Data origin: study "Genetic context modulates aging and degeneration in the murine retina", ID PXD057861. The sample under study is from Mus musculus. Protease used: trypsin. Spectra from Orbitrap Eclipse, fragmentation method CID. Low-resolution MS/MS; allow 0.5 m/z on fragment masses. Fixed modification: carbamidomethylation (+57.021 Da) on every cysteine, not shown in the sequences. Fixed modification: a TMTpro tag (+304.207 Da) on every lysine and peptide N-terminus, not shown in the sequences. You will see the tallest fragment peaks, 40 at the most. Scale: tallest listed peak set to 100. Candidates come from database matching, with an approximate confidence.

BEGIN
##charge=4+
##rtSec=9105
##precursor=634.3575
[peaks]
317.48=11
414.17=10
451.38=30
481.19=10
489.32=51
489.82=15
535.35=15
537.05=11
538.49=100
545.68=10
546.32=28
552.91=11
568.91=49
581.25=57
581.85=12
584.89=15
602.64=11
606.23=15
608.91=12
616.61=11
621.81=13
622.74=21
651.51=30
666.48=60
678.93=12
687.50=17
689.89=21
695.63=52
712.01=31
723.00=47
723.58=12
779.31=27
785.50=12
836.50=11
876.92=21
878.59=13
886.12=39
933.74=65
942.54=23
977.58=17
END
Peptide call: AGATSEGVLANFFNSLLSK (fairly high, 90%)
PTMs: only the fixed ones
Molecular formula: C102[13C]14H186N24[15N]4O34
Intensity explained: 53%
Bond coverage: 10 of 18
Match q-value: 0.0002
Source protein: Cytoplasmic dynein 1 light intermediate chain 1 (Dync1li1, Q8R1Q8)
Position in protein: 436-454
Organism: Mus musculus
Order taken from the database: A1-G7, N11-F12, N14-S15
What each peak is:
538.49,y2
933.74,b16-18^2
581.25,b10^2
489.32,b8^2
723.00,y10^2
886.12,b15^2
712.01,b12^2
451.38,y1
651.51,y3
942.54,b16^2
687.50,y9^2
977.58,b8
878.59,b7
785.50,b13^2
537.05,b9-18^2